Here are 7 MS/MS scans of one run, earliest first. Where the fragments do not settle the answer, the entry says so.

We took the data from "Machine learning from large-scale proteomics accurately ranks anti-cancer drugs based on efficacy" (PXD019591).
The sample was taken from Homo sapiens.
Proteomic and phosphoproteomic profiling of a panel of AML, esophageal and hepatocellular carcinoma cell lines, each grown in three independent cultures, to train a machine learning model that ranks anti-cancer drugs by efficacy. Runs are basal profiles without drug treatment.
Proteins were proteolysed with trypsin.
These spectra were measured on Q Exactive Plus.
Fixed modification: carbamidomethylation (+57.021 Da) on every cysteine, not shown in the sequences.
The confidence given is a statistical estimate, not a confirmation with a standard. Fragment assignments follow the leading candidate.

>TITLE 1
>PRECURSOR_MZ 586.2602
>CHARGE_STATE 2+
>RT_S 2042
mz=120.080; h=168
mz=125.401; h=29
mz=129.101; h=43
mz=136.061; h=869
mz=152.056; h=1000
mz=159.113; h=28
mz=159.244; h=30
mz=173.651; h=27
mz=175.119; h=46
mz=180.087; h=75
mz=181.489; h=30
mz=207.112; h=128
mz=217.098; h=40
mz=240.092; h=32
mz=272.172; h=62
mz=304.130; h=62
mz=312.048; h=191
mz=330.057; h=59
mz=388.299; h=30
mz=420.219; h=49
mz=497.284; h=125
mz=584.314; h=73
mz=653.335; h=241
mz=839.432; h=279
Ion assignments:
* 175.119 = y1
* 272.172 = y2
* 497.284 = y4
* 584.314 = y5
* 653.335 = y6-H3PO4
* 839.432 = y8-H3PO4
* 420.219 = y8-H3PO4^2
* 217.098 = b2-H2O
* 304.130 = b3-H2O
* 207.112 = a2
* 120.080 = immonium F
Interpretation: FSSVS(ph)SPQPR
Assignment confidence: more likely than not, 80%
Lower-ranked matches: FSS(ph)VSSPQPR [less likely, 10%]; FSSVSS(ph)PQPR [less likely, 5%]
The fragments leave the site open.
Measured neutral mass: 1170.506 Da

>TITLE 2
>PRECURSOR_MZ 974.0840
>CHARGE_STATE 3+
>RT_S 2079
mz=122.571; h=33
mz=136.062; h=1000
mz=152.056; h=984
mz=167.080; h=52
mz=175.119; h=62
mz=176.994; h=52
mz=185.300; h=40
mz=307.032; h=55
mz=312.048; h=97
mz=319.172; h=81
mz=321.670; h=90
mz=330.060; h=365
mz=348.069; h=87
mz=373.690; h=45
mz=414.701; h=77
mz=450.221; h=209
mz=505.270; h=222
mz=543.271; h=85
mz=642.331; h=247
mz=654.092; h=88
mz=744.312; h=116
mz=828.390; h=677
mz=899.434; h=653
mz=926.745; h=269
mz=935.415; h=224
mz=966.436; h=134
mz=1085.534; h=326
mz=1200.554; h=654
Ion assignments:
* 175.119 = y1
* 319.172 = y3
* 505.270 = y5
* 642.331 = y6
* 321.670 = y6^2
* 828.390 = y8
* 414.701 = y8^2
* 899.434 = y9
* 450.221 = y9^2
* 1085.534 = y11
* 543.271 = y11^2
* 1200.554 = y12
* 966.436 = y21^2
Interpretation: TS(ph)PADHGGSVGSESGGSAVDSVAGEHSVSGR
Assignment confidence: more likely than not, 65%
Lower-ranked matches: TSPADHGGS(ph)VGSESGGSAVDSVAGEHSVSGR [less likely, 10%]; T(ph)SPADHGGSVGSESGGSAVDSVAGEHSVSGR [less likely, 5%]
The fragments leave the site open.
Measured neutral mass: 2919.230 Da

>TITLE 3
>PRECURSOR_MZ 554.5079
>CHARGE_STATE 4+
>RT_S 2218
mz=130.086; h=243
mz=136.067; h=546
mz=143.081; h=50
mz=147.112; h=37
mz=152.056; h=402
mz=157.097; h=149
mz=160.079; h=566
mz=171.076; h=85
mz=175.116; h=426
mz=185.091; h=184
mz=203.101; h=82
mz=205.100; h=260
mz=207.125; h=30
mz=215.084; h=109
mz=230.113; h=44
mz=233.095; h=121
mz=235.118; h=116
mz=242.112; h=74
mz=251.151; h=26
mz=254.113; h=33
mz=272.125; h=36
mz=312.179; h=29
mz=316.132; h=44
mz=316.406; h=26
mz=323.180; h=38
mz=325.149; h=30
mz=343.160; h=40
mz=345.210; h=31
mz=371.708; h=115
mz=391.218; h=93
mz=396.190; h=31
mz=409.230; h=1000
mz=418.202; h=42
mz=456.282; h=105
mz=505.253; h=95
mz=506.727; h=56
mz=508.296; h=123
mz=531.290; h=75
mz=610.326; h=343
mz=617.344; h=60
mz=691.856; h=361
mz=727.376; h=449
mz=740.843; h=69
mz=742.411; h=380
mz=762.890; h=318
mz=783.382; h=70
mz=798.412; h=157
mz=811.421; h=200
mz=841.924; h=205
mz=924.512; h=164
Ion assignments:
* 175.116 = y1
* 312.179 = y2
* 409.230 = y3
* 508.296 = y4
* 323.180 = y5^2
* 742.411 = y6
* 371.708 = y6^2
* 740.843 = y12^2
* 233.095 = b2
* 391.218 = y3-H2O
* 811.421 = y7-H3PO4
* 924.512 = y8-H3PO4
* 531.290 = y9-H3PO4^2
* 610.326 = y11-H3PO4^2
* 691.856 = y12-H3PO4^2
* 727.376 = y13-H3PO4^2
* 762.890 = y14-H3PO4^2
* 798.412 = y15-H3PO4^2
* 841.924 = y16-H3PO4^2
* 215.084 = b2-H2O
* 316.132 = b3-H2O
* 205.100 = a2
* 143.081 = internal-AA
* 185.091 = internal-TT-H2O
* 203.101 = internal-TT
* 207.125 = internal-PH-CO
* 230.113 = internal-SAA
* 235.118 = internal-PH
* 251.151 = internal-HL
Interpretation: MTTTSAAAYGTHLS(ph)PHVPHR
Assignment confidence: almost certain, 99%
PTMs: phosphorylation on S14; Bond coverage: 8 of 19; Measured neutral mass: 2214.002 Da

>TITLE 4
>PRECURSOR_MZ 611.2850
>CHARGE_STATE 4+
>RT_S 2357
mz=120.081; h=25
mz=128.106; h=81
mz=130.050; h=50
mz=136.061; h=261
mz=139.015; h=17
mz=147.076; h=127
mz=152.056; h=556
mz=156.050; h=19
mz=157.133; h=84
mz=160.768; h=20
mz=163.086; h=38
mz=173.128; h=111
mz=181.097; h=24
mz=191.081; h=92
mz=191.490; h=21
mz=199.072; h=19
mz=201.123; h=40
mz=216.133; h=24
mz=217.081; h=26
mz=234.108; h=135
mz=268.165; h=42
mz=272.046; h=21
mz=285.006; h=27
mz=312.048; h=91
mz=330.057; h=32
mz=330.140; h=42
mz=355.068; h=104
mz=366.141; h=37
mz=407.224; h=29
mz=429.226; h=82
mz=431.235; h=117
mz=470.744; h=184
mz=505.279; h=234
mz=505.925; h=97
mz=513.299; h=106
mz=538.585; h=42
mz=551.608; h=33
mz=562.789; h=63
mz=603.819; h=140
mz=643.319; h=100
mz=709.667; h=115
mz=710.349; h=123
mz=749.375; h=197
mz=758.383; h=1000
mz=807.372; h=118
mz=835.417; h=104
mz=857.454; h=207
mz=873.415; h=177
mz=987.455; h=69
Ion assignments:
* 431.235 = y4
* 643.319 = y6
* 505.279 = y9^2
* 807.372 = y14^2
* 538.585 = y14^3
* 201.123 = b2
* 603.819 = y11-H3PO4^2
* 758.383 = y14-H3PO4^2
* 173.128 = a2
* 120.081 = immonium F
Interpretation: VTQDFTHPPDQS(ph)PLRPDAANR
Assignment confidence: highly likely, 90%
PTMs: phosphorylation on S12; Bond coverage: 5 of 20; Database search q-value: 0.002; Measured neutral mass: 2441.111 Da

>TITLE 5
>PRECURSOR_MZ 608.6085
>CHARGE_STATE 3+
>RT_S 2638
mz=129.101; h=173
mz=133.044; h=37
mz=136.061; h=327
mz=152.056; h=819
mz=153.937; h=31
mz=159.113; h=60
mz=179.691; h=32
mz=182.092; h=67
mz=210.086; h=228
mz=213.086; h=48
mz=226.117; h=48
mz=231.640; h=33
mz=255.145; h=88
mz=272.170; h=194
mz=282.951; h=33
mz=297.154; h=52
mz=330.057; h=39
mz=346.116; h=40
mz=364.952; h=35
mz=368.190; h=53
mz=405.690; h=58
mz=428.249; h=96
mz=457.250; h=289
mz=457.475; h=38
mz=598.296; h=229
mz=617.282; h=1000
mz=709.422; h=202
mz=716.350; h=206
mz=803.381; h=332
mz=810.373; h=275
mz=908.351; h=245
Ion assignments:
* 272.170 = y2
* 457.250 = y4
* 617.282 = y5
* 716.350 = y6
* 803.381 = y7
* 908.351 = b8
* 255.145 = y2-NH3
* 598.296 = b6-H3PO4
* 810.373 = b8-H3PO4
* 405.690 = b8-H3PO4^2
* 213.086 = internal-PD
* 226.117 = internal-QP
* 346.116 = internal-CGQ
* 133.044 = immonium C(cam)
Interpretation: DSGRLS(ph)PDLSVCGQPR
Assignment confidence: more likely than not, 80%
Lower-ranked matches: DS(ph)GRLSPDLSVCGQPR [less likely, 10%]
The fragments leave the site open.
Measured neutral mass: 1822.804 Da

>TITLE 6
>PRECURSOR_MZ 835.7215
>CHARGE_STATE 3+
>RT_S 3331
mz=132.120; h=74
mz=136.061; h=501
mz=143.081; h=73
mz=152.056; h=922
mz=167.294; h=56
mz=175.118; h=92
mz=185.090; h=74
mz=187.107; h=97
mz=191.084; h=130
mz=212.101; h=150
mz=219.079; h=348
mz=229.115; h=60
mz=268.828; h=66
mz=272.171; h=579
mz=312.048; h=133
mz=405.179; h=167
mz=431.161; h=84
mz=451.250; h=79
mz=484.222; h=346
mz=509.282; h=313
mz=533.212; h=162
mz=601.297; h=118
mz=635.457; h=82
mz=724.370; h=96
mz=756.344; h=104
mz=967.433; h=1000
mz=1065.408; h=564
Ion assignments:
* 175.118 = y1
* 272.171 = y2
* 1065.408 = y9
* 533.212 = y9^2
* 219.079 = b2
* 405.179 = b4
* 601.297 = b6
* 509.282 = y5-H3PO4
* 756.344 = y7-H3PO4
* 967.433 = y9-H3PO4
* 484.222 = b5-H2O
* 191.084 = a2
* 185.090 = internal-SP
* 187.107 = internal-VS
* 212.101 = internal-PN
Interpretation: SMVSPVPSPTGTISVPNSCPAS(ph)PR
Assignment confidence: highly likely, 90%
PTMs: phosphorylation on S22; Bond coverage: 6 of 23; Measured neutral mass: 2504.143 Da

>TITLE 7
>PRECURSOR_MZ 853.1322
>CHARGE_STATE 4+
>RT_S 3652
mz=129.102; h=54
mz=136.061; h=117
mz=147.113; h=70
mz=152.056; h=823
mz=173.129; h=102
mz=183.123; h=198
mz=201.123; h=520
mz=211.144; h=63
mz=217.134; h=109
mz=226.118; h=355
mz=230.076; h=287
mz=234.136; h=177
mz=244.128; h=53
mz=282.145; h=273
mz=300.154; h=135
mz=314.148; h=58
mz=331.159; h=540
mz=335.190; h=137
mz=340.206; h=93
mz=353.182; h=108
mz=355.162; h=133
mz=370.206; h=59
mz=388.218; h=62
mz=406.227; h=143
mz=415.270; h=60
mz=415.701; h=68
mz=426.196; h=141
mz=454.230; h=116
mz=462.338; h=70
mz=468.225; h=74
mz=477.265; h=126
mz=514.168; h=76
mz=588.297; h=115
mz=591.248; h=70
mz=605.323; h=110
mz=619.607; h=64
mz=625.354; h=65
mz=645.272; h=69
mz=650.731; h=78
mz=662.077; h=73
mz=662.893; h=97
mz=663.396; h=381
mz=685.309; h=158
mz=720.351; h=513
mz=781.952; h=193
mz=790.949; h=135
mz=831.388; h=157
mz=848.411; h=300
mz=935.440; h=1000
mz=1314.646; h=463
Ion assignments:
* 147.113 = y1
* 335.190 = y3
* 406.227 = y4
* 477.265 = y5
* 605.323 = y6
* 720.351 = y7
* 848.411 = y8
* 935.440 = y9
* 468.225 = y9^2
* 300.154 = b3
* 1314.646 = b12
* 129.102 = y1-H2O
* 388.218 = y4-H2O
* 588.297 = y6-NH3
* 831.388 = y8-NH3
* 415.701 = y8-H2O^2
* 282.145 = b3-H2O
* 353.182 = b4-H2O
* 454.230 = b5-H2O
* 201.123 = a2
* 211.144 = internal-LP
* 226.118 = internal-AAT-H2O
* 244.128 = internal-AAT
* 331.159 = internal-AATS
Interpretation: EVAATEEDVTRLPS(ph)PTS(ph)PFSSLSQDQAATSK
Assignment confidence: about even, 40%
Lower-ranked matches: EVAATEEDVTRLPSPTS(ph)PFS(ph)SLSQDQAATSK [less likely, 10%]; EVAATEEDVTRLPS(ph)PTSPFS(ph)SLSQDQAATSK [less likely, 5%]; EVAATEEDVTRLPSPT(ph)S(ph)PFSSLSQDQAATSK [less likely, 5%]
The fragments leave the site open.
Measured neutral mass: 3408.500 Da